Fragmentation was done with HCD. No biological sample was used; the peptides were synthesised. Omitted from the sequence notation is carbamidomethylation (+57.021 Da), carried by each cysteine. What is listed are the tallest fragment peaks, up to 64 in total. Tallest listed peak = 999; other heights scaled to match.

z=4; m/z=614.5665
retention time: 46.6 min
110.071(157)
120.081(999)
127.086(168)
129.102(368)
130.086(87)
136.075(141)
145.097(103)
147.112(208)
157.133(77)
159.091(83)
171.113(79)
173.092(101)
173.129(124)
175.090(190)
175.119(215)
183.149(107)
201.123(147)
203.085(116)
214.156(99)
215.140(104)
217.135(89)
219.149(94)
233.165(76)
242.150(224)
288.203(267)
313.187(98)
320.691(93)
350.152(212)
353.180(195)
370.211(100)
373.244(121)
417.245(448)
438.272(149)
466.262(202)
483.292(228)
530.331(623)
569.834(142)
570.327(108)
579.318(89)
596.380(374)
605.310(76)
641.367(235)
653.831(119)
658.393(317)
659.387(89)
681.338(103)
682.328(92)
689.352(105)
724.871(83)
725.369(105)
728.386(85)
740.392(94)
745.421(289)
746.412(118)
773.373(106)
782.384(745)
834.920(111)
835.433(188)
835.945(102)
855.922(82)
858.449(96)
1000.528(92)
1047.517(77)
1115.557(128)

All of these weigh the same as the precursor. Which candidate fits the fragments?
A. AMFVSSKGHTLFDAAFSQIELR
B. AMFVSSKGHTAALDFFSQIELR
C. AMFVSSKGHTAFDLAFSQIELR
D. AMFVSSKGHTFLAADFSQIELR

Option D: AMFVSSKGHTFLAADFSQIELR. The matched b and y ions number 11 for A, 10 for B, 10 for C and 13 for D.

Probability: 0.99
Interpreted peaks: 110.07 = Imm-H | 120.08 = Imm-F | 175.09 = a2 | 175.12 = y1 | 203.09 = b2 | 214.16 = int. QI-CO | 242.15 = int. QI | 288.20 = y2 | 320.69 = y5-H2O++ | 350.15 = b3 | 417.25 = y3 | 530.33 = y4 | 641.37 = y5-NH3 | 653.83 = b12++ | 658.39 = y5 | 689.35 = b13++ | 724.87 = b14++ | 725.37 = b14++ iso1 | 728.39 = y6-NH3 | 745.42 = y6 | 773.37 = b15-H2O++ | 782.38 = b15++ | 855.92 = b16++